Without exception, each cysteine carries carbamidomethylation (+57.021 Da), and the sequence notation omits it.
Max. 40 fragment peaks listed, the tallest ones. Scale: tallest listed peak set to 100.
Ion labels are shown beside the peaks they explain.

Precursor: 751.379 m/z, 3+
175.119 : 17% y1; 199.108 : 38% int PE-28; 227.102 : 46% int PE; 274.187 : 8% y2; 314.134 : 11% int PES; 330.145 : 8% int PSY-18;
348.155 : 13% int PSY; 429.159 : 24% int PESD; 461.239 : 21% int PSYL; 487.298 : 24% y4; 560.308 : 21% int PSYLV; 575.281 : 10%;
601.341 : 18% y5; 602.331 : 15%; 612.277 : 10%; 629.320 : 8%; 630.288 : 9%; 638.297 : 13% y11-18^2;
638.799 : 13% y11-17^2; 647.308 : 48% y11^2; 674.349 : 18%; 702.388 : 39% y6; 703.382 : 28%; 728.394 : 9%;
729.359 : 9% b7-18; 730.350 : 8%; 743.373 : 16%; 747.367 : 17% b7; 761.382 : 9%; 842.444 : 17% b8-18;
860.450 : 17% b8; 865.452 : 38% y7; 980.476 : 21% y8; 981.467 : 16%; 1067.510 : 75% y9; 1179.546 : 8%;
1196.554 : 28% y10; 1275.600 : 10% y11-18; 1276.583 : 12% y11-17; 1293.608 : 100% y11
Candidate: VSVNPSYLVPESDYTNNVVR (confidence 0.99)
Calculated monoisotopic mass: 2251.1121 Da
Bonds covered: 12 of 19
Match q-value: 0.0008
From protein: Protein-lysine 6-oxidase (LOX, P28300)
Location: 378-397
Precursor neutral mass: 2251.115 Da
Residues the ladder does not order: V1-Y7, N17-V18

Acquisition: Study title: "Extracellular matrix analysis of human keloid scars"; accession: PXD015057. This sample is of Homo sapiens origin. The sample: material: dermis (de-epithelialized skin); extract: 4 M guanidine hydrochloride (integral ECM fraction). The enzyme used for digestion was trypsin. MS/MS acquired on Q Exactive.